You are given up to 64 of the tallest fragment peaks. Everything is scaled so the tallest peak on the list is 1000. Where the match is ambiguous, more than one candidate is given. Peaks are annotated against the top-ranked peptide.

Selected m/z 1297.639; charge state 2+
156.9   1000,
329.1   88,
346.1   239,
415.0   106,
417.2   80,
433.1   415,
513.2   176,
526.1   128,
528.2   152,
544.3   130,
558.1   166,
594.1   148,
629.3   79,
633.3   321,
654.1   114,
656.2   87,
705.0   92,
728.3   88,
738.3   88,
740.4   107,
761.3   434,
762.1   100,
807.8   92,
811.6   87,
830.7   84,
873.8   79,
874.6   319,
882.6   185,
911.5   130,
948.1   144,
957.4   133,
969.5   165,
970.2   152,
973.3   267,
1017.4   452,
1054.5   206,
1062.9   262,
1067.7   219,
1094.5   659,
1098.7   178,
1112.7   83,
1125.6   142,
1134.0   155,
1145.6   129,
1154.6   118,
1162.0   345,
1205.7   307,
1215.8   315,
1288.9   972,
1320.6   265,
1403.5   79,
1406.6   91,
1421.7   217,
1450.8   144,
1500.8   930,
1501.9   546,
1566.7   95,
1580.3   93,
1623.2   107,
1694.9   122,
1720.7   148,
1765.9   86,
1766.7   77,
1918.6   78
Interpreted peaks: y3 +QAK = 346.1 | y4 +S = 433.1 | y6 +AE = 633.3 | y7 +Q = 761.3 | y8 +I = 874.6 | y9 +V = 973.3 | y11 +AT = 1145.6 | y13 +EE = 1403.5 | y14 +P = 1500.8 | y16 +GH = 1694.9 | y17 +A = 1765.9 | y19^2 +AT = 969.5 | y21^2 +GE = 1062.9 | y23^2 +QA = 1162.0 | y24^2 +S = 1205.7 | b6 = 528.2 | b8 +EA = 728.3 | b11 +TAG = 957.4 | b12 +H = 1094.5 | b14 +PE = 1320.6 | b18 = 1720.7 | b21^2 +IQA = 1017.4 | y3-NH3 = 329.1 | y5-H2O = 544.3 | a2 = 156.9 | a7 = 629.3 | a15 = 1421.7 | b17^2 or b9-H2O = 811.6 | precursor-H2O^2 = 1288.9 | y14 isotope = 1501.9
Top hit: ALSQAGEATAGHPEEATVIQAESQAK
Match probability: 99%
Mods: none
Elemental formula: C108H176N32O42
Monoisotopic mass: 2593.2620 Da
Matched intensity: 68%
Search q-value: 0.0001
Species: Mus musculus
Precursor neutral mass: 2593.263 Da
Order not shown by the fragments: A1-L2, Q4-A5, A16-T17, Q24-K26

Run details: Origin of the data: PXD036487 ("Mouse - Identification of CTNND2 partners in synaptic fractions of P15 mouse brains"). Organism: Mus musculus. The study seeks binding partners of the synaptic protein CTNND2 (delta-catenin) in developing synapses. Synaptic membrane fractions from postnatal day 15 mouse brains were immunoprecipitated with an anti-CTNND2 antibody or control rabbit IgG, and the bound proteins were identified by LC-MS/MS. Sample details: strain: Swiss; material: brain synaptic membrane fraction; time: postnatal day 15. The proteins had been digested by trypsin. Tandem mass spectra were obtained on Orbitrap Fusion by means of HCD fragmentation. Fragment m/z values are accurate only to about 0.5.